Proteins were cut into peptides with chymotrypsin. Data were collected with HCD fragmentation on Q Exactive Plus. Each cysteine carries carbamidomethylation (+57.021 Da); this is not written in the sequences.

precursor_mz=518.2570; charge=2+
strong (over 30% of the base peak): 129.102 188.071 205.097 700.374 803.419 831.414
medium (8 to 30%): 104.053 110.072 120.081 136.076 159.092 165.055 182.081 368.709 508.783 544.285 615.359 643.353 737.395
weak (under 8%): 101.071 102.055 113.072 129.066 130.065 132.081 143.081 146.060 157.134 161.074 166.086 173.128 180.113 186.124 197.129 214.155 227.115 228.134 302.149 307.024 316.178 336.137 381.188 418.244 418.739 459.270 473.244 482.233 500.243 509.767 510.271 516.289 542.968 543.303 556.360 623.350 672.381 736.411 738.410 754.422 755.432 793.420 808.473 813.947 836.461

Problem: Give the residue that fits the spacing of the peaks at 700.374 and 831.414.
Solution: The separation is 131.040, consistent with methionine (M) at residue mass 131.040.

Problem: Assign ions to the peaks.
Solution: y1 +W at 205.097 | y2 +M at 336.137 | b4 at 473.244 | b5 +A at 544.285 | b6 +V at 643.353 | b7 +G at 700.374 | b8 +M at 831.414 | b2-NH3 at 227.115 | a5 at 516.289 | a6 at 615.359 | a7 at 672.381 | a8 at 803.419 | int. AVG at 228.134 | immonium Q at 101.071 | immonium M at 104.053 | immonium W at 159.092

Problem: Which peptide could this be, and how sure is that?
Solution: SRTQAVGMW
Confidence: 99%
Alternative assignments: n/a

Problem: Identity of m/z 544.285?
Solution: The m/z 544.285 peak is b5, meaning the first 5 residues (SRTQA), charge 1+.

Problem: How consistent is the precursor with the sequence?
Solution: From the calculated m/z, 518.2557, an error of +2.6 ppm follows.